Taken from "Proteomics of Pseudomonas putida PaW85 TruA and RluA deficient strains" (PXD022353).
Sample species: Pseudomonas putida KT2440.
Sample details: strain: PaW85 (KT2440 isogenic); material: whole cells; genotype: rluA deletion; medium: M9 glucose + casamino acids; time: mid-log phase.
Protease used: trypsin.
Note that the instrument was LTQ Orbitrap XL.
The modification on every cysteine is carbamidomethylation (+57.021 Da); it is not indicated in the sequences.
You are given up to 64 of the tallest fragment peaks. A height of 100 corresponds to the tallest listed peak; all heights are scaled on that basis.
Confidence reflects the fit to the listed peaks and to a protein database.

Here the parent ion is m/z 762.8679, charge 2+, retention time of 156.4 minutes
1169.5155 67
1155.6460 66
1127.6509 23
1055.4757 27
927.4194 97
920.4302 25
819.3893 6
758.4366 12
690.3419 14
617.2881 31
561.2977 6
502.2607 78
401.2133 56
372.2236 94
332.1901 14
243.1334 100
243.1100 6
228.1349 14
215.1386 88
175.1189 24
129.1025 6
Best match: ELLNQYFDTPER
Certainty: 99%
Other candidates: none
Modified residues: none | Molecular formula: C68H101N17O23 | Mass error: -2.9 ppm | Share of listed intensity explained: 69% | Backbone bonds with an ion: 8 of 11 | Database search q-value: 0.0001 | Taxon: Pseudomonas putida | Precursor neutral mass: 1523.721 Da | Stretches of unproven order: E1-L2, Y6-F7, P10-E11
Matched peaks: 243.1334: b2, 927.4194: y7, 215.1386: a2, 502.2607: y4, 1169.5155: y9, 401.2133: y3, 617.2881: y5, 1055.4757: y8, 175.1189: y1, 228.1349: int(LN), 243.1100: int(NQ)